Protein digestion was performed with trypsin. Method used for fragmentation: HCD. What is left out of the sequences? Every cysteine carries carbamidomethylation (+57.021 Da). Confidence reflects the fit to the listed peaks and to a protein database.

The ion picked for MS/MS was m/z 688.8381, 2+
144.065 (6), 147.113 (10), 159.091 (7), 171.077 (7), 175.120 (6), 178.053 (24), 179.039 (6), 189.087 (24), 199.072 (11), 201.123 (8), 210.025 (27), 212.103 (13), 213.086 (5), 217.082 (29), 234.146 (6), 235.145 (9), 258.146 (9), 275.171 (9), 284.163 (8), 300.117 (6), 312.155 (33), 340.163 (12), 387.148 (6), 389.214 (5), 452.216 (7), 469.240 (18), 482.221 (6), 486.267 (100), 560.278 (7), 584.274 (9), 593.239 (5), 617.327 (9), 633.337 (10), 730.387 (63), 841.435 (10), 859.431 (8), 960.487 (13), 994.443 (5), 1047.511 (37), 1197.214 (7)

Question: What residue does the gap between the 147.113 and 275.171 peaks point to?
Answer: The spacing comes out at 128.058. That corresponds to glutamine (Q), residue mass 128.059.

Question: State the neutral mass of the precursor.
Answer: The expression (m/z − 1.00728) × 2 evaluates to 1375.662 Da.

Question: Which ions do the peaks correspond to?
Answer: [(147.11, "y1 +K"), (275.17, "y2 +Q"), (389.21, "y3 +N"), (486.27, "y4 +P"), (633.34, "y5 +F"), (730.39, "y6 +P"), (859.43, "y7 +E"), (960.49, "y8 +T"), (1047.51, "y9 +S"), (217.08, "b2 +DT"), (258.15, "y2-NH3"), (469.24, "y4-NH3"), (199.07, "b2-H2O"), (312.16, "b3-H2O"), (189.09, "a2"), (201.12, "internal IS"), (212.10, "internal PN"), (340.16, "internal PNQ")]

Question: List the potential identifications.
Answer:
* DTISTEPFPNQK, probability 99%

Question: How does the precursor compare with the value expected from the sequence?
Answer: Using the theoretical m/z of 688.8383, one obtains an error of -0.2 ppm.

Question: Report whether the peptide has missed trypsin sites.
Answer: No missed cleavages.